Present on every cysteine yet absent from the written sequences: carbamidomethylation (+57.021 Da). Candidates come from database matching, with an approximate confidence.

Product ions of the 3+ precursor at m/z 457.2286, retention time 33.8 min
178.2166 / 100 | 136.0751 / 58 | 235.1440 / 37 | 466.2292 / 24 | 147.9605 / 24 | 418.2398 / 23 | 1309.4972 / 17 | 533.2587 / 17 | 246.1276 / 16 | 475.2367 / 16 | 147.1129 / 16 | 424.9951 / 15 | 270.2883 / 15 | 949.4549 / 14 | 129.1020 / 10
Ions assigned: 418.24 = y4; 533.26 = y5 +D; 949.45 = y8 +SSK(gg); 475.24 = y8 2+; 466.23 = y8-H2O 2+; 235.14 = a2; 136.08 = imm(Y)
Proposed sequence: YVASSSK(gg)DGSVR
Certainty: 90%
Other possibilities: none found
Mods: a diglycine remnant of ubiquitin on K7; Matched intensity: 47%; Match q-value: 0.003; Organism: Homo sapiens; Measured neutral mass: 1368.664 Da; Residues the ladder does not order: Y1-S4, S5-K7, G9-R12

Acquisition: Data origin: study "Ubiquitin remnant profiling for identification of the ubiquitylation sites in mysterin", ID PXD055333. Taxonomy: Homo sapiens. Sample conditions: strain: HEK293T; material: cells; genotype: mysterin RZ finger mutant (H4509A) overexpression; extract: K-ε-GG ubiquitin remnant peptide enrichment. Proteolysis was carried out with trypsin. These are HCD spectra acquired on Orbitrap Fusion Lumos.